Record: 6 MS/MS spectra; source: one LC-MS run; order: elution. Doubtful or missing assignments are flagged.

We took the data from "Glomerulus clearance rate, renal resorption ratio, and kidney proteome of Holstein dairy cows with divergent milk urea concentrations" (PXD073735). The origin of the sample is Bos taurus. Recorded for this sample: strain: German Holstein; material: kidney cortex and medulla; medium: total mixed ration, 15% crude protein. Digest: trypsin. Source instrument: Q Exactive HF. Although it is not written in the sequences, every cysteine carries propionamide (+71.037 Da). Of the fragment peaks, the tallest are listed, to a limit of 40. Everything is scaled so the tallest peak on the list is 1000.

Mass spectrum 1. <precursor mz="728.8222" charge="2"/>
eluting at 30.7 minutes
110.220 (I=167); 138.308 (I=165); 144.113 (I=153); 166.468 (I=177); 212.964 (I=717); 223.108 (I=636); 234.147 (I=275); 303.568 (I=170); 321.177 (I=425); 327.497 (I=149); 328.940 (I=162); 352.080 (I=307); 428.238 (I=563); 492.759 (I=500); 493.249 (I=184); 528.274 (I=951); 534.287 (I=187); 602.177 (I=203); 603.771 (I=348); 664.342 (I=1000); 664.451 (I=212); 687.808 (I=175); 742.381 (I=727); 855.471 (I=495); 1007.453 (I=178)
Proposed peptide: RDSIENSM(ox)GESSK via the M+1 peak
Reliability: weak, 45%
Lower-ranked matches: -
Peaks accounted for: 234.147: y2+ +SK, 321.177: y3+ +S

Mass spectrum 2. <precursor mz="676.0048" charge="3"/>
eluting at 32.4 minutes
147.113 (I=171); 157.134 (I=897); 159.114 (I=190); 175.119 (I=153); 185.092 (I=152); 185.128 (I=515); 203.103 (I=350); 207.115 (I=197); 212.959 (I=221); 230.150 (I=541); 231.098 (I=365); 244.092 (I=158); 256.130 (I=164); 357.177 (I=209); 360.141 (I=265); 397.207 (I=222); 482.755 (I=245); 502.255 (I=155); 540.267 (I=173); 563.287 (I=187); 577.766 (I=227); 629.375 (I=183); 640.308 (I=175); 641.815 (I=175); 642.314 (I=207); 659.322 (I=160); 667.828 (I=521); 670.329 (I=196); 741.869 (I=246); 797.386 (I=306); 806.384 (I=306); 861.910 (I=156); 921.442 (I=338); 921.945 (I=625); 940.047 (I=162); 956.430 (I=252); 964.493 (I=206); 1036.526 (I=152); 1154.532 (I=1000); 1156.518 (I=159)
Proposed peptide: ALTEEVTKPTGSTADQSYK
Reliability: strong, 90%
Lower-ranked matches: -
Peaks accounted for: 147.113: y1+ +K, 397.207: y3+ +SY, 956.430: y9+, 1154.532: y11+ +PT, 577.766: y11++, 641.815: y12++ +K, 741.869: y14++ +VT, 806.384: y15++ +E, 921.442: y17++ +TE, 185.128: b2+ +AL, 797.386: y15-H2O++, 861.910: y16-H2O++, 157.134: a2+, 670.329: precursor-NH3+++, 203.103: int. TE-CO, 230.150: int. TK, 231.098: int. TE, 244.092: int. DQ, 256.130: int. PTG, 360.141: int. TEE, 642.314: y12++ isotope, 921.945: y17++ isotope

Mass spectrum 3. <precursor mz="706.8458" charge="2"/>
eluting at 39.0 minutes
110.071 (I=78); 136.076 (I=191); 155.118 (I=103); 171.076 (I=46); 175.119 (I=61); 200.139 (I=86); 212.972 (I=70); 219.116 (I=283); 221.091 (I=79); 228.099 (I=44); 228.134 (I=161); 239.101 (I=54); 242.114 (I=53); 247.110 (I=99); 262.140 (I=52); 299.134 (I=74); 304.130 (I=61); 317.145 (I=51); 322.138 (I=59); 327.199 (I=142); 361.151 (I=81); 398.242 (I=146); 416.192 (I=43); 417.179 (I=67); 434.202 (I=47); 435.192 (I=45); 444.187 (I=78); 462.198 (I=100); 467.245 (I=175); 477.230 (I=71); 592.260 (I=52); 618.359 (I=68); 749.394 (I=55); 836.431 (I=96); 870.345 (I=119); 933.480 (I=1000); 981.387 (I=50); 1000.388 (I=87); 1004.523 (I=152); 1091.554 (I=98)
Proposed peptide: YGTSAPSMTSAALR
Reliability: very strong, 99%
Lower-ranked matches: -
Peaks accounted for: 175.119: y1+ +R, 618.359: y6+, 749.394: y7+ +M, 836.431: y8+ +S, 933.480: y9+ +P, 467.245: y9++, 1004.523: y10+ +A, 1091.554: y11+ +S, 221.091: b2+ +YG, 322.138: b3+ +T, 304.130: b3-H2O+, 462.198: b5-H2O+, 317.145: int. GTSA, 417.179: int. PSMT, 136.076: imm Y

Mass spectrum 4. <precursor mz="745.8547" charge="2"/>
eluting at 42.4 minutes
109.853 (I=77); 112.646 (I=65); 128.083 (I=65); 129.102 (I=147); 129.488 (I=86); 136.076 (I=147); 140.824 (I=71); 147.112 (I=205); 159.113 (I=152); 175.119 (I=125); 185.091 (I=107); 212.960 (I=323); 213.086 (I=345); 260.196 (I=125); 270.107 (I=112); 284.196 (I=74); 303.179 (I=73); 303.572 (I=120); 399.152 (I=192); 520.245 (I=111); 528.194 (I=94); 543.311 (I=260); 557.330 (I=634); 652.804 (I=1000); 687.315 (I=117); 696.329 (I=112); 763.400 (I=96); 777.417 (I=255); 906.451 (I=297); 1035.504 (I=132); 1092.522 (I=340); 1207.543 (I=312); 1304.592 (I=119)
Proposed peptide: VSPDGEEGYPGE(me)LK
Reliability: moderate, 75%
Lower-ranked matches: VSPDGEE(me)GYPGELK [very weak, 10%]
Peaks accounted for (first sequence): 147.112: y1+ +K, 260.196: y2+ +L, 557.330: y5+ +PGE(me), 777.417: y7+ +GY, 906.451: y8+ +E, 1035.504: y9+ +E, 1092.522: y10+ +G, 1207.543: y11+ +D, 1304.592: y12+ +P, 652.804: y12++, 696.329: y13++ +S, 129.102: y1-H2O+, 687.315: y13-H2O++, 159.113: a2+, 185.091: int. SP, 213.086: int. PD, 270.107: int. PDG, 399.152: int. PDGE, 528.194: int. PDGEE, 136.076: imm Y

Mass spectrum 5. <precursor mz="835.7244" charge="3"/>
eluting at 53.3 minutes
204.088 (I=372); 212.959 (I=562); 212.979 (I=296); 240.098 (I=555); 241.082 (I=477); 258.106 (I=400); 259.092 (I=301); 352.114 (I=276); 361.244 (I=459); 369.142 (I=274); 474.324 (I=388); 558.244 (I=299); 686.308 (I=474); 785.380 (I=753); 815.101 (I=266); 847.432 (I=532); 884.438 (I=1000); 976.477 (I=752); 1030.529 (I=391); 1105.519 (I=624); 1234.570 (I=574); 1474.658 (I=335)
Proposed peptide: APSSSQQVVEQEEEEDEELTLK via the M+1 peak
Reliability: strong, 90%
Lower-ranked matches: -
Peaks accounted for: 361.244: y3+ +TLK, 474.324: y4+ +L, 847.432: y7+ +DEE, 976.477: y8+ +E, 1105.519: y9+ +E, 1234.570: y10+ +E, 558.244: b6+, 686.308: b7+ +Q, 785.380: b8+ +V, 884.438: b9+ +V, 1474.658: y12-NH3+, 240.098: int. EQ-H2O, 241.082: int. EE-H2O, 258.106: int. EQ, 259.092: int. EE

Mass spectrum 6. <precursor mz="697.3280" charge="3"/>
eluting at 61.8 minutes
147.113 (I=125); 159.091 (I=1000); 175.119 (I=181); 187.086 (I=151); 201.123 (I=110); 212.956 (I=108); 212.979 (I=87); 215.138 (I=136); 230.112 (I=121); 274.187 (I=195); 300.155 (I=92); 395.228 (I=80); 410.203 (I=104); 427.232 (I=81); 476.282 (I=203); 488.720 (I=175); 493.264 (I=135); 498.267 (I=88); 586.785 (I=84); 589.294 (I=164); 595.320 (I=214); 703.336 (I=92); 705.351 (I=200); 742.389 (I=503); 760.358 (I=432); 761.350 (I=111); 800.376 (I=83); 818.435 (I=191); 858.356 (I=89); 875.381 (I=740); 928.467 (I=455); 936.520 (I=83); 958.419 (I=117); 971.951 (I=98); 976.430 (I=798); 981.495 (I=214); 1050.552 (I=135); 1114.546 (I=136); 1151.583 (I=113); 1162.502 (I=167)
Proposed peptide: KPSNPAFWWTN(deam)GNGEEVR
Reliability: very strong, 98%
Lower-ranked matches: -
Peaks accounted for: 175.119: y1+ +R, 274.187: y2+ +V, 589.294: y5+ +GEE, 703.336: y6+ +N, 760.358: y7+ +G, 875.381: y8+ +N(deam), 976.430: y9+ +T, 488.720: y9++, 1162.502: y10+ +W, 427.232: b4+, 595.320: b6+ +PA, 742.389: b7+ +F, 928.467: b8+ +W, 1114.546: b9+ +W, 858.356: y8-NH3+, 410.203: b4-NH3+, 159.091: imm W